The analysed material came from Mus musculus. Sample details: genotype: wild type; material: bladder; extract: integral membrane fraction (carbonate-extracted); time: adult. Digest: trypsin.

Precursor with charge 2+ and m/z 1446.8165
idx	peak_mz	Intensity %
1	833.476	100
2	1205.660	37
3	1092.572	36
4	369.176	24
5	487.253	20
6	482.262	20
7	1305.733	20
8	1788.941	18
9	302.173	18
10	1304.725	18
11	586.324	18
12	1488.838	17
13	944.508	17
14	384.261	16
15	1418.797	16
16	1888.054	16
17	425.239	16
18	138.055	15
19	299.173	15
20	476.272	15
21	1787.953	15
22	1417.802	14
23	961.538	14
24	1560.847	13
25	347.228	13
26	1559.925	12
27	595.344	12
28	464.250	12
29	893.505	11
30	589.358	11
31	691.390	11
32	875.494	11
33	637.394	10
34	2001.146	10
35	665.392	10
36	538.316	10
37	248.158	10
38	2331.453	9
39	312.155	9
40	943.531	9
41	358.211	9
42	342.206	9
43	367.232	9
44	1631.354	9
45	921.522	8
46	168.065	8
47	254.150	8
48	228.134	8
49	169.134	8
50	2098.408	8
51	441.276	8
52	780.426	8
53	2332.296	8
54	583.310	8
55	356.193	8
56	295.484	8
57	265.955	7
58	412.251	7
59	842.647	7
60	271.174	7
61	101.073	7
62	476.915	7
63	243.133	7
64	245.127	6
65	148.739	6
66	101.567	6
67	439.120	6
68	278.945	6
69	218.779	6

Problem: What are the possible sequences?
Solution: ALGGIGPVDLLVNNAALVIMQPFLEVTK
Confidence: 99%

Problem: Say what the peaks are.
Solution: y2 +TK at 248.158 | y3 +V at 347.228 | y4 +E at 476.272 | y5 +L at 589.358 | y7 +PF at 833.476 | y8 +Q at 961.538 | y9 +M at 1092.572 | y10 +I at 1205.660 | y11 +V at 1304.725 | y12 +L at 1417.802 | y13 +A at 1488.838 | y16 +NNA at 1787.953 | b4 at 299.173 | b5 +I at 412.251 | b8 +GPV at 665.392 | b9 +D at 780.426 | b10 +L at 893.505 | y8-H2O at 943.531 | y8-NH3 at 944.508 | b10-H2O at 875.494 | a4 at 271.174 | a5 at 384.261 | LGG internal at 228.134 | LE internal at 243.133 | PF internal at 245.127 | GPV internal at 254.150 | PVD internal at 312.155 | PFL internal at 358.211 | IGPV internal at 367.232 | GPVD internal at 369.176 | PVDL internal at 425.239 | PFLE internal at 487.253 | PFLEV internal at 586.324 | PVDLLV internal at 637.394 | y11 isotope at 1305.733 | y12 isotope at 1418.797

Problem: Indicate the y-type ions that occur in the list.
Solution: y2, y3, y4, y5, y7, y8, y9, y10, y11, y12, y13 and y16.

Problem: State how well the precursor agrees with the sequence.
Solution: m/z (calc) = 1446.8170; error = -0.3 ppm.